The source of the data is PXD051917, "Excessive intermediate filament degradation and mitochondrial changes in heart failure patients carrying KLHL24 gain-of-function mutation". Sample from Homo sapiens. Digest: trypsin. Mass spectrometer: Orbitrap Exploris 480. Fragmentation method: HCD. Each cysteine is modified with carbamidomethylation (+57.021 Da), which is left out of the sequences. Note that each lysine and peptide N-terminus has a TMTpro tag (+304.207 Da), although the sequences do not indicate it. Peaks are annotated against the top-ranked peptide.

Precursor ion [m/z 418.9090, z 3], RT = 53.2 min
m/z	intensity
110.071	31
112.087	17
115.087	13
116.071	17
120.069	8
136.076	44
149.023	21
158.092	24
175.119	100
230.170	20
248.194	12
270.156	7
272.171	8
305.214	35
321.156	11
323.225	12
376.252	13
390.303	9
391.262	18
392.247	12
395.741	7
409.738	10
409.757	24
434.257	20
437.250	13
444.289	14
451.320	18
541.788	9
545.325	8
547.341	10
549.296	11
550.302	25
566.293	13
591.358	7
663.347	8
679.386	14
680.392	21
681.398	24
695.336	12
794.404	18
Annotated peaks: [(112.09, "immonium R-NH3"), (136.08, "immonium Y"), (158.09, "y1-NH3"), (175.12, "y1"), (305.21, "cleaved tag"), (321.16, "y2-NH3"), (409.74, "b4++"), (437.25, "y3"), (566.29, "y4"), (695.34, "y5"), (794.40, "y6")]
Peptide: RVEEVYR
Match confidence: secure, 99%
Mods: only the fixed ones; Chemical formula: C49[13C]7H92N14[15N]2O16; Calculated monoisotopic mass: 1253.7053 Da; Precursor error: -0.1 ppm; Matched intensity: 41%; Bond coverage: 5 of 6; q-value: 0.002; Protein match: Rho family-interacting cell polarization regulator 2 (RIPOR2, Q9Y4F9); Position in protein: 73-79